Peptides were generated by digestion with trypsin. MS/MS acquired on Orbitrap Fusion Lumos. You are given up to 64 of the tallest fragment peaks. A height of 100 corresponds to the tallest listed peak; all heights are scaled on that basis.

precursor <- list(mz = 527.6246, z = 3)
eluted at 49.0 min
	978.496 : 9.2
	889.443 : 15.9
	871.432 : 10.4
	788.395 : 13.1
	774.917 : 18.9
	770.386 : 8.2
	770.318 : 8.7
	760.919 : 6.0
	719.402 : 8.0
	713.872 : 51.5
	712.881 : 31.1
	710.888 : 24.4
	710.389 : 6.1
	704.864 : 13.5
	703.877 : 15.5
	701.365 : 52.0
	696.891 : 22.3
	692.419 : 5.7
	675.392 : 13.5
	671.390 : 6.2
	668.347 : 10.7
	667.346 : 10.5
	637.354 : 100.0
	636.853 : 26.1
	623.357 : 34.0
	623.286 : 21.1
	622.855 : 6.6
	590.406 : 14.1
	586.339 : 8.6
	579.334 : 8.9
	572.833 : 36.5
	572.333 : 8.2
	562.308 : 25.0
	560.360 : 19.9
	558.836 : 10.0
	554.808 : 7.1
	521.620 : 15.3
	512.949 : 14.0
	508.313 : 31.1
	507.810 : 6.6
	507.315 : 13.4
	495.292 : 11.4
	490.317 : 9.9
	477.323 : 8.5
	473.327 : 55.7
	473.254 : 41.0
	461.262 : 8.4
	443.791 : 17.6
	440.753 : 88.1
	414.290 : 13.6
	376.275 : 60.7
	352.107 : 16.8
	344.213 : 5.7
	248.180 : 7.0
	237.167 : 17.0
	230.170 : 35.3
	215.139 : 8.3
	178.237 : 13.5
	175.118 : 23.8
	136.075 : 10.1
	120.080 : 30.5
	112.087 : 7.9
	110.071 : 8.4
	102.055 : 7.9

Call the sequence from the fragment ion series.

The precursor m/z of 527.6246 at charge 3+ translates to a neutral mass of 1579.852 Da.

y series read C-terminus first; origin at water plus a proton (19.018):
y1 175.118: +156.100 = R
y? 579.334: +404.216 = an unresolved gap
y? 692.419: +113.085 = L/I
The last y ion falls 888.44 short of MH+, which corresponds to an unresolved gap

b-ion ladder, read starting at the N-terminus, from a single proton (1.007):
b1 344.213: +343.206 = N with the terminal +229.16
b2 473.254: +129.041 = E
b3 586.339: +113.085 = L/I
b4 701.365: +115.026 = D
b5 788.395: +87.030 = S
b6 889.443: +101.048 = T

The steps fix [TMT6plex]-NELDSTL<404.216>R, where a mass stands for residues that they leave open. L stands for leucine or isoleucine, which have the same mass.

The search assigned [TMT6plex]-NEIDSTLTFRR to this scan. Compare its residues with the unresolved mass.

404.216: TFR, 404.217 by calculation
Whole peptide: calculated 1579.852 Da, measured 1579.852.

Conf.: 0.99
Fragment assignments:
102.055 → imm(E)
112.087 → imm(R-NH3)
120.080 → imm(F)
175.118 → y1
230.170 → intact tag
344.213 → b1
440.753 → y7 2+
461.262 → y3-NH3
473.254 → b2
521.620 → precursor-H2O 3+
554.808 → y9 2+
562.308 → y4-NH3
579.334 → y4
586.339 → b3
675.392 → y5-NH3
692.419 → y5
701.365 → b4
703.877 → b10 2+
770.386 → b5-H2O
788.395 → b5
871.432 → b6-H2O
889.443 → b6
978.496 → y8-NH3